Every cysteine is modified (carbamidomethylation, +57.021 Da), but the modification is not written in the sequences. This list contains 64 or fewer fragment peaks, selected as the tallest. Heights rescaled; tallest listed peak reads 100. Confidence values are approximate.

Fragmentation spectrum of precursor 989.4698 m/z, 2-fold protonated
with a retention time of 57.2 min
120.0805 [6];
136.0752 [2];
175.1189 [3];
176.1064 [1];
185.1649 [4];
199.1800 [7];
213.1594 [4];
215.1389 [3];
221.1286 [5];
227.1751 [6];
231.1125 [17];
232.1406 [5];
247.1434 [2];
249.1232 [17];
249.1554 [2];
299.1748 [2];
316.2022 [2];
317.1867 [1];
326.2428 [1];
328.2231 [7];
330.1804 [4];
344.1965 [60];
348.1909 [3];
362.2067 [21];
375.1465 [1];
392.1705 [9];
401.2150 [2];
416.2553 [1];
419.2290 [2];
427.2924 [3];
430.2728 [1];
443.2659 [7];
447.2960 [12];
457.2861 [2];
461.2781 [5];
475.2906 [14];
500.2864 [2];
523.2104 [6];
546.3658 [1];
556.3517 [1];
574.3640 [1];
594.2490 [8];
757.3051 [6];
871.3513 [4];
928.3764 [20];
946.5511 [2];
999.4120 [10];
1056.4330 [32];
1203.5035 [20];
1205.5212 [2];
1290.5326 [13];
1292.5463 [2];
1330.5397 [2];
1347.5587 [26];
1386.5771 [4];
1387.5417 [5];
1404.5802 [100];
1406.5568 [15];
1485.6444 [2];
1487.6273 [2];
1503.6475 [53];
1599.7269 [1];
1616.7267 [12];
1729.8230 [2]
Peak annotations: 1404.5802 (y14), 344.1965 (b3-H2O), 1503.6475 (y15), 1056.4330 (y10), 1347.5587 (y13), 362.2067 (b3), 1203.5035 (y11), 928.3764 (y8), 231.1125 (b2-H2O), 249.1232 (b2), 475.2906 (b4), 1290.5326 (y12), 1616.7267 (y16), 447.2960 (a4), 999.4120 (y9), 392.1705 (y3), 594.2490 (y5), 199.1800 (int II-CO), 328.2231 (int TII), 757.3051 (y6), 227.1751 (int II), 523.2104 (y4), 120.0805 (imm F), 232.1406 (y2), 1387.5417 (y14-NH3), 221.1286 (a2), 185.1649 (int IV-CO), 213.1594 (int IV), 1386.5771 (y14-H2O), 871.3513 (y7), 215.1389 (int TI), 175.1189 (y1), 427.2924 (int TIIV), 1485.6444 (y15-H2O), 1729.8230 (y17), 136.0752 (imm Y), 1330.5397 (y13-NH3), 556.3517 (b5-H2O), 326.2428 (int IIV), 546.3658 (a5), 375.1465 (y3-NH3), 574.3640 (b5)
Putative peptide: FTIIVGGSFGAGNYAMCGR (prob. 99%)
Mods: only the fixed ones | Calculated mass: 1976.9237 Da | Error: +0.7 ppm | Explained intensity: 90% | Cleavages seen: 17 of 18 | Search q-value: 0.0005 | Observed mass: 1976.925 Da

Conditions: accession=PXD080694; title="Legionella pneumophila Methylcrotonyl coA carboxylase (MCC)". Species listed for the study: Legionella pneumophila subsp. pneumophila and Legionella pneumophila subsp. pneumophila str. Philadelphia 1. Recorded for this sample: strain: Philadelphia 1 (ATCC 33152); extract: StrepXT affinity purification, SDS-PAGE gel band. The protein sample was treated with trypsin for digestion. Spectrometer: Orbitrap Exploris 240.